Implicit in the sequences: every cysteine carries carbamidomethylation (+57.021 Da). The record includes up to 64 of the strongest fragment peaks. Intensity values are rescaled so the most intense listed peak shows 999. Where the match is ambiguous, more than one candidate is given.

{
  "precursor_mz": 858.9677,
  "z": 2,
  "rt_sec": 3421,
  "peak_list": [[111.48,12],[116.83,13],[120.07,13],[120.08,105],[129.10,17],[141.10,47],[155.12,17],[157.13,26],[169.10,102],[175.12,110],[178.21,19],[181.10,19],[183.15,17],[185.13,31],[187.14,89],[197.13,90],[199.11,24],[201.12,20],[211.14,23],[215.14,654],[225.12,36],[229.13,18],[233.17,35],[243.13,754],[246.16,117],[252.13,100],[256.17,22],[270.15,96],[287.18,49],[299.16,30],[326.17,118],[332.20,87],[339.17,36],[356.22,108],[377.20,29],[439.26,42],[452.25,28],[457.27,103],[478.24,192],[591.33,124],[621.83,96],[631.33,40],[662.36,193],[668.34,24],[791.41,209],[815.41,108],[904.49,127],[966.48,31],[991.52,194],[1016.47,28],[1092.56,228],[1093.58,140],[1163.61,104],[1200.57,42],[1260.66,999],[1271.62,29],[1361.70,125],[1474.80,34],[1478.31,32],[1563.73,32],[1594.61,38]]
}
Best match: LEITPATSLEALTMAR (confidence 99%)
PTMs: none
Molecular formula: C74H129N19O25S
Mass error: +4.7 ppm
Share of listed intensity explained: 79%
Protein: Ribokinase (RBKS, Q9H477)
Protein positions: 153-168
Organism: Homo sapiens
Neutral mass: 1715.921 Da
Residues whose order the peaks leave open: L1-E2
Labelled peaks:
  141.10 internal-PA-CO
  157.13 internal-AL-CO
  169.10 internal-PA
  175.12 y1
  181.10 internal-TP-H2O
  185.13 internal-AL
  199.11 internal-TP
  201.12 internal-SL
  215.14 a2
  225.12 b2-H2O
  229.13 y2-NH3
  243.13 b2
  246.16 y2
  252.13 internal-TPA-H2O
  270.15 internal-TPA
  356.22 b3
  377.20 y3
  439.26 b4-H2O
  457.27 b4
  478.24 y4
  591.33 y5
  621.83 y12-H2O++
  662.36 y6
  791.41 y7
  904.49 y8
  991.52 y9
  1092.56 y10
  1163.61 y11
  1260.66 y12
  1361.70 y13
  1474.80 y14

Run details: Source species: Homo sapiens. Fragmentation: HCD.